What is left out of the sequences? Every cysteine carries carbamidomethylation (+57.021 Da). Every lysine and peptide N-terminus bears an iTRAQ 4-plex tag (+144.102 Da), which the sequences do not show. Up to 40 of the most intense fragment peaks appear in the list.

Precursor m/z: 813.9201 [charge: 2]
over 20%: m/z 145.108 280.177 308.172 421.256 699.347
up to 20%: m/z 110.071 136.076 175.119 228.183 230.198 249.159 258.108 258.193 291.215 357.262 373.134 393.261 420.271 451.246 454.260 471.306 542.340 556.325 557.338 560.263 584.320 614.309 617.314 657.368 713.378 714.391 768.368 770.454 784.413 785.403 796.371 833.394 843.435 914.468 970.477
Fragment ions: 291.22 y1 | 451.25 y2 | 614.31 y3 | 713.38 y4 | 784.41 y5 | 970.48 y7 | 258.19 b1 | 357.26 b2 | 471.31 b3 | 542.34 b4 | 657.37 b5 | 714.39 b6 | 843.44 b7 | 914.47 b8 | 230.20 a1 | 258.11 int(GEA) | 373.13 int(ADGE) | 136.08 immonium Y | 145.11 tag ion
Best candidate: LVNADGEAVYCK (secure, 99%)
Modifications: only the fixed ones; Molecular formula: C65[13C]6H115N17[15N]2O22S; Intensity explained: 37%; Bonds covered: 11 of 11; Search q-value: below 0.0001; Measured neutral mass: 1625.826 Da

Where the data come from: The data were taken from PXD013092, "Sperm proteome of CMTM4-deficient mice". Source species: Mus musculus. Experimental condition: material: sperm; itraq mix: Cmtm4 knockout and wild type. Protease for the digest: trypsin. Run on Q Exactive.